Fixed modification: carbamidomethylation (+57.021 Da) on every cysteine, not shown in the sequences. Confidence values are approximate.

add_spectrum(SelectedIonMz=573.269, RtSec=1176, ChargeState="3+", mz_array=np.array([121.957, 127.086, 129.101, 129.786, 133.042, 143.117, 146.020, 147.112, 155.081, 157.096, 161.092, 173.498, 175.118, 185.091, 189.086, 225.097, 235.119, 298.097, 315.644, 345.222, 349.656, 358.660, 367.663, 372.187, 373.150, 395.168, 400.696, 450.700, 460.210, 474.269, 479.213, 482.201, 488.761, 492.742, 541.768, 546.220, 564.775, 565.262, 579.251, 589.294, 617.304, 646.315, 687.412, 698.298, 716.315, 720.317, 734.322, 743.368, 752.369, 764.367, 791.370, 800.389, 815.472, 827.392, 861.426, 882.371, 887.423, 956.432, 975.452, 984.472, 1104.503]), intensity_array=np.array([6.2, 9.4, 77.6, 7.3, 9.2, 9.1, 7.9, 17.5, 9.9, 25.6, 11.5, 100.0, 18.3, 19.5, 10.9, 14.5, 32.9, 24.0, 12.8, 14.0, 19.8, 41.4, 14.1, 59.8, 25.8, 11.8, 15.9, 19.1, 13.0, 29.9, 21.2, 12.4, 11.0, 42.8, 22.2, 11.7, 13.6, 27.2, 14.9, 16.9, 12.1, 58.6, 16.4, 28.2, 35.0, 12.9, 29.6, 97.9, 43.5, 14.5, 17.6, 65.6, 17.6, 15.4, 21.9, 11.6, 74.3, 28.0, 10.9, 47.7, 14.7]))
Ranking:
1. HPSHSTSPSGPGDEVAR: 99%
Modifications: none
Formula: C70H108N24O27
Monoisotopic mass: 1716.7816 Da
Intensity explained: 55%
Taxon: Mus musculus
Measured neutral mass: 1716.785 Da
Stretches of unproven order: H1-P2, S3-S7, V15-A16
Labelled peaks:
ion	m/z
y1	175.12
y3	345.22
y4	474.27
y5	589.29
y6	646.32
y7	743.37
y7^2+	372.19
y8	800.39
y8^2+	400.70
y9	887.42
y10	984.47
y10^2+	492.74
b2	235.12
b7	734.32
b7^2+	367.66
b12^2+	565.26
b7-H2O	716.32
b7-H2O^2+	358.66
b9-H2O^2+	450.70
b10-H2O^2+	479.21
internal GP-CO	127.09
internal GP	155.08
internal PS-CO	157.10
internal ST-CO	161.09
internal PS	185.09
internal ST	189.09
internal SH	225.10

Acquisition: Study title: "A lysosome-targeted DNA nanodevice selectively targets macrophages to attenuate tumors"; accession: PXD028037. Organism: Mus musculus. Protease: trypsin. Spectra were acquired by HCD fragmentation; the instrument was Orbitrap Fusion Lumos.